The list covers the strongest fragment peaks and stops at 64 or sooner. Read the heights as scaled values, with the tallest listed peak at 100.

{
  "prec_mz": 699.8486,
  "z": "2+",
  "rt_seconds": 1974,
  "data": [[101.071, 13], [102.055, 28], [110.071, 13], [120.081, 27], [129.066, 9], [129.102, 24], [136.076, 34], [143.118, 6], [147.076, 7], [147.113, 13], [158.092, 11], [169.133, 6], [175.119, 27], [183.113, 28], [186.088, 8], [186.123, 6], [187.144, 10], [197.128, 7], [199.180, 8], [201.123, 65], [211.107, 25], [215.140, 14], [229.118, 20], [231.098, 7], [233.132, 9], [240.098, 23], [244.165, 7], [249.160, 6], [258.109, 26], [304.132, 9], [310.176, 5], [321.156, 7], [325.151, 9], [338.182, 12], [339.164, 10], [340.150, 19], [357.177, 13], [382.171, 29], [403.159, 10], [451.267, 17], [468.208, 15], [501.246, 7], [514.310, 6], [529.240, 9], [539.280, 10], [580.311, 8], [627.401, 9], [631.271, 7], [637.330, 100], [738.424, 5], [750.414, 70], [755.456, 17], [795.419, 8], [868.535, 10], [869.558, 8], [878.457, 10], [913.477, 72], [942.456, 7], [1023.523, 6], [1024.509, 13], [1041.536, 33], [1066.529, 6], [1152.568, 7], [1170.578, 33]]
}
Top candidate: EVEQYIGELYR (99%)
Formula: C63H95N15O21; Mass error: -0.0 ppm; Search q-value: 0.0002; Neutral mass: 1397.683 Da; Order not fixed by the main ion series: E1-V2
Ions assigned: {"y1 +R": 175.119, "y2 +Y": 338.182, "y3 +L": 451.267, "y4 +E": 580.311, "y5 +G": 637.330, "y6 +I": 750.414, "y7 +Y": 913.477, "y8 +Q": 1041.536, "y9 +E": 1170.578, "b2 +EV": 229.118, "y1-NH3": 158.092, "y2-NH3": 321.156, "y8-H2O": 1023.523, "y8-NH3": 1024.509, "y9-H2O": 1152.568, "b2-H2O": 211.107, "b3-H2O": 340.150, "b4-H2O": 468.208, "b5-H2O": 631.271, "a1": 102.055, "a2": 201.123, "internal EQ-H2O": 240.098, "internal EQ": 258.109, "internal VEQ-H2O": 339.164, "internal VEQ": 357.177, "Q immonium": 101.071, "Y immonium": 136.076}

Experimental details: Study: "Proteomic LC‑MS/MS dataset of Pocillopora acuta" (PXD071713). Sampled organism(s): Pocillopora acuta. Recorded for this sample: material: whole larvae (pool of 10); time: stage 4 settler. The protease used was trypsin. Instrument: Q Exactive HF; fragmentation: HCD.